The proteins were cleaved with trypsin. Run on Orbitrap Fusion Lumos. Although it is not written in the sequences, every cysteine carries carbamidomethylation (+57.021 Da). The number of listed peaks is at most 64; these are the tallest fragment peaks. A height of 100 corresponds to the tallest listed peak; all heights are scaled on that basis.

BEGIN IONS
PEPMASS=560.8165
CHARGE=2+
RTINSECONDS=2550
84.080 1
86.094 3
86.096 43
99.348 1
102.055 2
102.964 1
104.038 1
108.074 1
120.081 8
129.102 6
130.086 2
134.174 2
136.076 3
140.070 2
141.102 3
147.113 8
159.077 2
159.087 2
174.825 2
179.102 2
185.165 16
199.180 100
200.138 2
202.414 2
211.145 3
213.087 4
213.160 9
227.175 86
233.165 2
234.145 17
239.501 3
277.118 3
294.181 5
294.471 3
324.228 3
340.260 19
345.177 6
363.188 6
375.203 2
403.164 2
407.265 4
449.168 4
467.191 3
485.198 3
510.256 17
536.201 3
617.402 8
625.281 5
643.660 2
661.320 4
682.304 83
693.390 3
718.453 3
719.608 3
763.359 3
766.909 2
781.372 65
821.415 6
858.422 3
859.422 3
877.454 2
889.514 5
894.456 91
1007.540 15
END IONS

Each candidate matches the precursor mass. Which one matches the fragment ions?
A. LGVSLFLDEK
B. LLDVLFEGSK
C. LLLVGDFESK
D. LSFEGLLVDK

LLLVGDFESK, listed as C. The b and y ions that match come to 2 for A, 5 for B, 11 for C and 2 for D.

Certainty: almost certain
Fragment annotation: 84.080 is imm(K-NH3), 86.096 is imm(L/I), 102.055 is imm(E), 120.081 is imm(F), 129.102 is y1-H2O, 130.086 is y1-NH3, 147.113 is y1, 185.165 is internal-LV-CO, 199.180 is a2, 213.160 is internal-LV, 227.175 is b2, 234.145 is y2, 277.118 is internal-FE, 340.260 is b3, 345.177 is y3-H2O, 363.188 is y3, 449.168 is internal-GDFE, 510.256 is y4, 625.281 is y5, 682.304 is y6, 763.359 is y7-H2O, 781.372 is y7, 894.456 is y8, 1007.540 is y9